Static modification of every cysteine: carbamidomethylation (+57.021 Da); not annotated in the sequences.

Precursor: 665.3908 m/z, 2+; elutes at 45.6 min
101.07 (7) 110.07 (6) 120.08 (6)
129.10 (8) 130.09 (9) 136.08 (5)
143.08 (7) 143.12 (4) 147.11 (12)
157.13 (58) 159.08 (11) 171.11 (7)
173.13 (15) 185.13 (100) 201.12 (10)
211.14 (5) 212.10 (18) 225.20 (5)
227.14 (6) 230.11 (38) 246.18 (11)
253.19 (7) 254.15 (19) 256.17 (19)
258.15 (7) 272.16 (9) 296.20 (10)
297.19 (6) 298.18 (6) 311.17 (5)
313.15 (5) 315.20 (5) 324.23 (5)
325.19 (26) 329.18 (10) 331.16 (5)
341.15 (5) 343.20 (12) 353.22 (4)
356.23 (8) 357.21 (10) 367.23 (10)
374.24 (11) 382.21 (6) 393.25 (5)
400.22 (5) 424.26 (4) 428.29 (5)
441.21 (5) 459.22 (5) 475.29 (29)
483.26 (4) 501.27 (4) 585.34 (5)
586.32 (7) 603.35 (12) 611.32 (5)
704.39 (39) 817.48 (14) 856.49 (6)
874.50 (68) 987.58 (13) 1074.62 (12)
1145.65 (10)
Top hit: LAASLGLTQTQVK
How sure: almost certain
Close rivals: none
Calculated monoisotopic mass: 1328.7664 Da
Error: +0.5 ppm
Cleavages seen: 11 of 12
Measured neutral mass: 1328.767 Da
Order taken from the database: L1-A2
Peak annotations: imm(Q) 101.07, y1-H2O 129.10, y1-NH3 130.09, internal AA 143.08, internal LG-CO 143.12, y1 147.11, a2 157.13, internal AS 159.08, internal LG 171.11, internal SL-CO 173.13, b2 185.13, internal SL 201.12, internal TQ-H2O 212.10, internal TQ 230.11, y2 246.18, internal ASL-H2O 254.15, b3 256.17, internal SLG 258.15, internal ASL 272.16, internal TQV-H2O 311.17, internal TQT-H2O 313.15, a4 315.20, b4-H2O 325.19, internal TQV 329.18, internal TQT 331.16, b4 343.20, y3-H2O 356.23, y3-NH3 357.21, y3 374.24, internal GLTQ 400.22, internal TQTQ 459.22, y4 475.29, y5-H2O 585.34, y5-NH3 586.32, y5 603.35, y6 704.39, y7 817.48, y8-H2O 856.49, y8 874.50, y9 987.58, y10 1074.62, y11 1145.65

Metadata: The sample is from Homo sapiens. The sample: material: cells; method: Q Exactive LC-MS/MS. Fragmentation: HCD.